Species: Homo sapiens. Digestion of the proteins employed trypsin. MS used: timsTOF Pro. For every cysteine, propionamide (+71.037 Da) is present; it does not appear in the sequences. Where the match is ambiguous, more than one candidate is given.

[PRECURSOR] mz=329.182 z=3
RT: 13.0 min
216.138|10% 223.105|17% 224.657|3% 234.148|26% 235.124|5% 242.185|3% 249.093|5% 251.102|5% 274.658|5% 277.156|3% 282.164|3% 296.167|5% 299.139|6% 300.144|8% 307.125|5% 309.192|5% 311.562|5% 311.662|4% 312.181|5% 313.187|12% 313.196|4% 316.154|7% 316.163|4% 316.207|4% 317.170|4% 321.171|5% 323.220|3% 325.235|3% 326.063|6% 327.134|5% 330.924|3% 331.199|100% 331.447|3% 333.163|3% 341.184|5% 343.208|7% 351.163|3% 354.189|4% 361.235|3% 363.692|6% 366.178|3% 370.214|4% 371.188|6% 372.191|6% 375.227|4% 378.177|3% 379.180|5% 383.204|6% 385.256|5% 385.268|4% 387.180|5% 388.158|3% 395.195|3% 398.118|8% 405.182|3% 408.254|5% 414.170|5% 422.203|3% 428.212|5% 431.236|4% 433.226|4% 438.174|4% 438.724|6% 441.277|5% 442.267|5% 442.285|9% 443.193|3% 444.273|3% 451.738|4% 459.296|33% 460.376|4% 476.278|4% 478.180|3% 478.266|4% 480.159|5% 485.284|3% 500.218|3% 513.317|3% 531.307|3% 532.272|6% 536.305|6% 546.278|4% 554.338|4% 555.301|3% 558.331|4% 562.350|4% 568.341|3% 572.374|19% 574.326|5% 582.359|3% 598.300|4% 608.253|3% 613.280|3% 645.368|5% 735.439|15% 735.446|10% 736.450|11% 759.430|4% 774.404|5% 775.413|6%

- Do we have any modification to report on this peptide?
  No, none to report.

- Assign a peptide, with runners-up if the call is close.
  SYYLKPSK
Match confidence: 98%

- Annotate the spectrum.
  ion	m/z
y2-H2O+	216.138
a2+	223.105
y2+	234.148
b2+	251.102
y3-H2O+	313.187
y3+	331.199
b3+	414.170
y4-H2O+	441.277
y4-NH3+	442.267
y4+	459.296
y5+	572.374
y6+	735.439

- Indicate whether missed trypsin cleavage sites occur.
  No.

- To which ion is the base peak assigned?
  The identity of the m/z 331.199 peak is y3+: the last 3 residues (PSK), charge 1+.